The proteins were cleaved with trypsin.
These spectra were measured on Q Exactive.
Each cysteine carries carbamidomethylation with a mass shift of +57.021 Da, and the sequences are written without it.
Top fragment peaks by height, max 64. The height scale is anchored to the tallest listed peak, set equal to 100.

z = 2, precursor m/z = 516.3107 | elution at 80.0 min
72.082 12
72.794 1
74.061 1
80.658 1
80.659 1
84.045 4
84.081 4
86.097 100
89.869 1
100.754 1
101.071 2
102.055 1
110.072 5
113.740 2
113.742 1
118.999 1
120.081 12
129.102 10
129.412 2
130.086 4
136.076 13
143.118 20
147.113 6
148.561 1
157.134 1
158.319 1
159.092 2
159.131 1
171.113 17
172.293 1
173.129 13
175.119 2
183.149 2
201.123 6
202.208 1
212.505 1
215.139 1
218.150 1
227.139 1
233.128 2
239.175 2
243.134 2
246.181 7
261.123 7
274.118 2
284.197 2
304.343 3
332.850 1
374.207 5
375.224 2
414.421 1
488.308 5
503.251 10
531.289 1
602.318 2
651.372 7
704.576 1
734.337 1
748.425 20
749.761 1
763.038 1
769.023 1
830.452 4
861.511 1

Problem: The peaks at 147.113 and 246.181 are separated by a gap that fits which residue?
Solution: The peaks are 99.068 apart, matching valine (V) with residue mass 99.068.

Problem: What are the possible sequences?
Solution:
  GLLPYLEVK | 99%

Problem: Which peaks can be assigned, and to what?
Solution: 86.097 = imm(L/I); 748.425 = y6; 143.118 = a2; 171.113 = b2; 136.076 = imm(Y); 72.082 = imm(V); 129.102 = y1-H2O; 503.251 = int. PYLE; 246.181 = y2; 261.123 = int. PY; 651.372 = y5; 147.113 = y1; 488.308 = y4; 374.207 = int. LPY; 130.086 = y1-NH3; 84.045 = imm(E-H2O); 84.081 = imm(K-NH3); 602.318 = int. PYLEV; 233.128 = int. PY-CO; 375.224 = y3; 243.134 = int. LE; 284.197 = b3; 861.511 = y7; 102.055 = imm(E); 215.139 = int. LE-CO

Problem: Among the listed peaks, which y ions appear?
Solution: y1, y2, y3, y4, y5, y6 and y7.